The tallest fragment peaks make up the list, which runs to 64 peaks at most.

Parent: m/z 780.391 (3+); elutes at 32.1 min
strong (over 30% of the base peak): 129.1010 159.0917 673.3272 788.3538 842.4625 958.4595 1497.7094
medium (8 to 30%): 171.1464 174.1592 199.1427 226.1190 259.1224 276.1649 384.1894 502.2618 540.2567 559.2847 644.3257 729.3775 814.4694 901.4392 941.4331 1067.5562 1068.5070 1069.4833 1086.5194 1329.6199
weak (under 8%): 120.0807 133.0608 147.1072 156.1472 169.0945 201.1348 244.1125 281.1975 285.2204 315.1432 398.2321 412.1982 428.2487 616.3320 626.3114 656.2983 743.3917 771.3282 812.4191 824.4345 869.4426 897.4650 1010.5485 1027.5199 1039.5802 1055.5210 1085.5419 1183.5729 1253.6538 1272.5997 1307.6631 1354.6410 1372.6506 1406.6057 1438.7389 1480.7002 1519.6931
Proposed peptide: VVTDKEGIPAGWQGLDNGPETR
Confidence: very high
PTMs: none | Elemental formula: C101H159N29O35 | Monoisotopic mass: 2338.1553 Da | Explained intensity: 61% | Cleavages seen: 13 of 21 | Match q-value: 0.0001 | Precursor neutral mass: 2338.151 Da
Marked peaks:
- 276.1649: y2
- 502.2618: y4
- 559.2847: y5
- 673.3272: y6
- 788.3538: y7
- 901.4392: y8
- 958.4595: y9
- 1086.5194: y10
- 1272.5997: y11
- 1329.6199: y12
- 1497.7094: y14
- 199.1427: b2
- 729.3775: b7
- 842.4625: b8
- 1010.5485: b10
- 1253.6538: b12
- 1438.7389: b14
- 656.2983: y6-NH3
- 771.3282: y7-NH3
- 941.4331: y9-NH3
- 1068.5070: y10-H2O
- 1069.4833: y10-NH3
- 814.4694: a8
- 226.1190: int PAG
- 315.1432: int WQ
- 412.1982: int PAGW
- 428.2487: int KEGI
- 540.2567: int PAGWQ
- 159.0917: imm W

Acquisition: Enzymatic digestion was performed using trypsin.